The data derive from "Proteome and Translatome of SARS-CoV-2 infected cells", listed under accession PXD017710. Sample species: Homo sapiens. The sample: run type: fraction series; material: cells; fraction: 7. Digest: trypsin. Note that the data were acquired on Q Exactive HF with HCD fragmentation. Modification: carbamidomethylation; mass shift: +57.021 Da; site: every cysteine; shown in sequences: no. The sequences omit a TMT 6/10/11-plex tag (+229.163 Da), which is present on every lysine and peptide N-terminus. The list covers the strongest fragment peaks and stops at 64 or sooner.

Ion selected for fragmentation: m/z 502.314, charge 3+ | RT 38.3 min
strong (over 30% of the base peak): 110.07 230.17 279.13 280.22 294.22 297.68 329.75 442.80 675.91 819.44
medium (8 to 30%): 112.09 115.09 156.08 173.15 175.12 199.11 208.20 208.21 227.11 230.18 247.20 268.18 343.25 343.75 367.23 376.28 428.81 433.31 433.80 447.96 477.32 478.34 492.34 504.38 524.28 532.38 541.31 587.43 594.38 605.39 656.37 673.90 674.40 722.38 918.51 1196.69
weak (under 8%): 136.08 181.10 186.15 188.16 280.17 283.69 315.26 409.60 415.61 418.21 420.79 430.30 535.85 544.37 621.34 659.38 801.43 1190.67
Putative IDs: {"KVPTVSRPY": 0.99}
PTMs: only the fixed ones
Theoretical neutral mass: 1503.9179 Da
Explained intensity: 39%
Backbone bonds with an ion: 7 of 8
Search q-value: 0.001
Protein match: Vesicle-trafficking protein SEC22b (SEC22B, O75396)
Order not shown by the fragments: P8-Y9
Fragment assignments: 112.09: imm R-NH3 | 136.08: imm Y | 230.17: tag ion | 279.13: y2 | 294.22: b1^2 | 343.75: b2^2 | 418.21: y3-NH3 | 433.80: b4-H2O^2 | 442.80: b4^2 | 492.34: b5^2 | 535.85: b6^2 | 541.31: PTVSR internal | 587.43: b1 | 605.39: b7-NH3^2 | 621.34: y5 | 722.38: y6 | 801.43: y7-H2O | 819.44: y7 | 918.51: y8